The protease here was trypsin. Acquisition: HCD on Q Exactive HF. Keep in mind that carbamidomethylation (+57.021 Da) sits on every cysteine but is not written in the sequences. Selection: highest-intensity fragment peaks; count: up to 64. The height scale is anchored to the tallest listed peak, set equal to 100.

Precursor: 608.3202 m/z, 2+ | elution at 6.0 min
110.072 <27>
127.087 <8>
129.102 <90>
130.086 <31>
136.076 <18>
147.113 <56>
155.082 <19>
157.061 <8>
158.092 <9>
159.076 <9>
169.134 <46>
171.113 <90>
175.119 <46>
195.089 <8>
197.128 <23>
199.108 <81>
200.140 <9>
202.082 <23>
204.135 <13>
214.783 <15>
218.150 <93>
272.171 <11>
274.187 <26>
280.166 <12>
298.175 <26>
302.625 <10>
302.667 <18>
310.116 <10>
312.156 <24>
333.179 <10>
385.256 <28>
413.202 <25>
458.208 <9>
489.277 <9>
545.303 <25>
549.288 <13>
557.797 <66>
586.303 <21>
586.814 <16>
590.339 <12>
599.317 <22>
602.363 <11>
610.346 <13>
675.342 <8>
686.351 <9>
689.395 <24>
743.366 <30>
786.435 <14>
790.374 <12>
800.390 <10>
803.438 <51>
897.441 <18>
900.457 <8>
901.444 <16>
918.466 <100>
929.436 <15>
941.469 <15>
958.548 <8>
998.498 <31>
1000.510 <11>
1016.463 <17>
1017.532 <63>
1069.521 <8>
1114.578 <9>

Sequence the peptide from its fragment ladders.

A neutral mass of 1214.626 Da follows from the precursor at m/z 608.3202 with charge 2+.

y series, read from the C-terminus, starting from water plus a proton (19.018):
y1 147.113: +128.095 = K
y2 218.150: +71.037 = A
y3 333.179: +115.029 = D
y4 489.277: +156.098 = R
y5 602.363: +113.086 = L/I
y6 689.395: +87.032 = S
y7 803.438: +114.043 = N
y8 918.466: +115.028 = D
y9 1017.532: +99.066 = V
y10 1114.578: +97.046 = P
Mass difference, last y ion to MH+: 101.06 = T

b-ion ladder, read starting at the N-terminus, from a single proton (1.007):
b2 199.108: +198.101 = a gap, perhaps P + T
b3 298.175: +99.067 = V
b4 413.202: +115.027 = D
b ion 998.498: +585.296 = residues not identified by this step
b ion 1069.521: +71.023 = A
What remains between the final b ion and the whole peptide (MH+, less water)? 128.10 = K

The assignment is TPVDNSLRDAK, and calculation gives its mass as 1214.626 Da. Caveat: nothing in these steps tells L from I.

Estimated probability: 0.99
Explained peaks: y8 at 918.466, y2 at 218.150, y1-H2O at 129.102, a2 at 171.113, b2 at 199.108, y10^2 at 557.797, y9 at 1017.532, y1 at 147.113, y7 at 803.438, int. PV-CO at 169.134, b9 at 998.498, y1-NH3 at 130.086, b3 at 298.175, b4 at 413.202, y6 at 689.395, int. PVD at 312.156, int. PV at 197.128, p-H2O^2 at 599.317, y8-NH3 at 901.444, y10-NH3^2 at 549.288, b3-H2O at 280.166, y9-NH3 at 1000.510, y5 at 602.363, y3 at 333.179, y4 at 489.277, y2-H2O at 200.140, y10 at 1114.578, y8-H2O at 900.457, b10 at 1069.521
Further peaks fit a co-eluting peptide: SNSGEGGEDPIR, 2+, precursor 609.27. Ions: y1 at 175.119, b2 at 202.082, y3 at 385.256, y6 at 686.351, y7 at 743.366, y9 at 929.436, y10 at 1016.463